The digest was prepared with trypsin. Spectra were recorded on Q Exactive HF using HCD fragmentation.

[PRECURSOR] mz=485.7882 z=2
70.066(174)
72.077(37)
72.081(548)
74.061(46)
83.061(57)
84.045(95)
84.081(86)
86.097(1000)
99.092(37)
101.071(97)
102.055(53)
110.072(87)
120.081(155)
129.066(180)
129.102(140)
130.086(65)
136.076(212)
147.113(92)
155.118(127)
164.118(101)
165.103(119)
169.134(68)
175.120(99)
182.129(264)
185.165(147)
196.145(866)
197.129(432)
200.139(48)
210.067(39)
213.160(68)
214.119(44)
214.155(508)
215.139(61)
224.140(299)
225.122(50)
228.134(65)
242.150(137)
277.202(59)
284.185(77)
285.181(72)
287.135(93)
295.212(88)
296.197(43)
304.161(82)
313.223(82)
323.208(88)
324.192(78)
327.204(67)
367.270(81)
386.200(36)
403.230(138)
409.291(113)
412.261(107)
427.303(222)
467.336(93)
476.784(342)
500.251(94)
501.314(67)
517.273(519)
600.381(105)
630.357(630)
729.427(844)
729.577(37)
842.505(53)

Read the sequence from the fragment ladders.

With a charge of 2+, the precursor at m/z 485.7882 amounts to 969.562 Da as a neutral molecule.

y ions: C-terminus first, starting mass water plus a proton (19.018):
y2 304.161: +285.143 = perhaps E + R, or V + W (order unknown)
y3 403.230: +99.069 = V
y4 517.273: +114.043 = N
y5 630.357: +113.084 = L/I
y6 729.427: +99.070 = V
y7 842.505: +113.078 = L/I
Gap between the last y ion and the whole peptide (MH+): 128.06 = Q

Together the steps give QLVLNV[gap 285.143], with each open stretch written as its mass. L is written for L/I.

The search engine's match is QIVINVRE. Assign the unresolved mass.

The gap of 285.143 is RE, calculated 285.144.
Peptide mass: 969.561 Da (calculated).

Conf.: 99%
Explained peaks: 72.081 imm. V, 84.045 imm. E-H2O, 86.097 imm. L/I, 101.071 a1, 102.055 imm. E, 185.165 int IV-CO, 200.139 int IN-CO, 213.160 int IV, 214.119 int NV, 214.155 a2, 224.140 b2-H2O, 225.122 b2-NH3, 228.134 int IN, 242.150 b2, 287.135 y2-NH3, 304.161 y2, 313.223 a3, 323.208 b3-H2O, 324.192 b3-NH3, 327.204 int VIN, 386.200 y3-NH3, 403.230 y3, 412.261 b7 2+, 476.784 p-H2O 2+, 500.251 y4-NH3, 517.273 y4, 630.357 y5, 729.427 y6, 842.505 y7